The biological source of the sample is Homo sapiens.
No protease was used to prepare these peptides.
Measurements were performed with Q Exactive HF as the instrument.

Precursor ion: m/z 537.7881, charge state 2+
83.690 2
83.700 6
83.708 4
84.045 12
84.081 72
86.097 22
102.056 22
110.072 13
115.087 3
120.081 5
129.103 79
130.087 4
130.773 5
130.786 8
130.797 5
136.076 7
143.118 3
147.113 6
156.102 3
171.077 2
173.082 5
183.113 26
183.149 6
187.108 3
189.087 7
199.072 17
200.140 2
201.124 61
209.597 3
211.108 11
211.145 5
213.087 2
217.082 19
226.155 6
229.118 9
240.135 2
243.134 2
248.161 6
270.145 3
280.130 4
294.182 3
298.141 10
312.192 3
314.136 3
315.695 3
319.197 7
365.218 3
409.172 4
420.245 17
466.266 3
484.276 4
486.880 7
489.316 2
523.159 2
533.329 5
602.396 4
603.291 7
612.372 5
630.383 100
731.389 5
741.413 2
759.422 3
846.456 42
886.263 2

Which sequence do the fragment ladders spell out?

The uncharged mass of the precursor at m/z 537.7881 (2+) is 1073.562 Da.

y ladder (C-terminus first), start = water + proton (19.018):
y1 147.113: +128.095 = K
y2 248.161: +101.048 = T
y3 319.197: +71.036 = A
y4 420.245: +101.048 = T
y5 533.329: +113.084 = L/I
y6 630.383: +97.054 = P
y7 759.422: +129.039 = E
y8 846.456: +87.034 = S
Last y ion to MH+: 228.11 = a mass that would fit D + L/I, or E + V, or M + P

Reading, N- to C-terminus: <gap 228.11>SEPLTATK (unresolved stretches are given as masses). L is written for L/I.

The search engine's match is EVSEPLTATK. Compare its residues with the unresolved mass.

The gap of 228.11 is EV, calculated 228.111.
Calculated mass 1073.560 Da; observed 1073.562 Da.

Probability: 99%
Fragment assignments: {"84.045": "E-H2O immonium", "84.081": "K-NH3 immonium", "86.097": "L/I immonium", "102.056": "a1", "129.103": "y1-H2O", "130.087": "y1-NH3", "147.113": "y1", "183.149": "int. PL-CO", "187.108": "int. VS", "189.087": "int. SE-CO", "199.072": "int. SE-H2O", "201.124": "a2", "211.108": "b2-H2O", "211.145": "int. PL", "217.082": "int. SE", "229.118": "b2", "248.161": "y2", "294.182": "int. PLT-H2O", "298.141": "b3-H2O", "312.192": "int. PLT", "314.136": "int. SEP", "315.695": "y6++", "319.197": "y3", "420.245": "y4", "484.276": "int. PLTAT", "533.329": "y5", "612.372": "y6-H2O", "630.383": "y6", "741.413": "y7-H2O", "759.422": "y7", "846.456": "y8"}